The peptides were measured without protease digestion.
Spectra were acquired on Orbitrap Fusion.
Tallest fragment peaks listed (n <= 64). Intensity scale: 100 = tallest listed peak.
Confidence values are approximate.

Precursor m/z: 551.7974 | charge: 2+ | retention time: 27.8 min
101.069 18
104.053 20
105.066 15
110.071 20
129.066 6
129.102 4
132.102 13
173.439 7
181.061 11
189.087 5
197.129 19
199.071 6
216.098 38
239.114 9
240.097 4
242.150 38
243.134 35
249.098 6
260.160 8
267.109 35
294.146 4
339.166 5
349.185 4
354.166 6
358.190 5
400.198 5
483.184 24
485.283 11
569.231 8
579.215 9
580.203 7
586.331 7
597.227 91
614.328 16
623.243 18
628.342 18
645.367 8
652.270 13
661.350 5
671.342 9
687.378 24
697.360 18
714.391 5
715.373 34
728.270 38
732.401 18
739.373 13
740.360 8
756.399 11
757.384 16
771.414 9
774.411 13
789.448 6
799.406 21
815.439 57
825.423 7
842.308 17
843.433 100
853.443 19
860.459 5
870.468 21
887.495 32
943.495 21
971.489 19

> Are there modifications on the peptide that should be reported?
None to report.

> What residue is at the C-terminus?
Leucine or isoleucine, written L/I.

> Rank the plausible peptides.
1. SQIRETQQL, 99%

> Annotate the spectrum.
132.102: y1 | 199.071: b2-NH3 | 216.098: b2 | 242.150: y2-H2O | 243.134: y2-NH3 | 260.160: y2 | 349.185: b6-H2O++ | 358.190: b6++ | 485.283: b4 | 586.331: a5 | 614.328: b5 | 687.378: a6 | 697.360: b6-H2O | 715.373: b6 | 756.399: y6-H2O | 757.384: y6-NH3 | 774.411: y6 | 815.439: a7 | 825.423: b7-H2O | 843.433: b7 | 870.468: y7-NH3 | 887.495: y7 | 943.495: a8 | 971.489: b8
Likely also present: HETDNMNQI (2+), giving 267.109: b2 | 483.184: b4 | 597.227: b5 | 728.270: b6 | 842.308: b7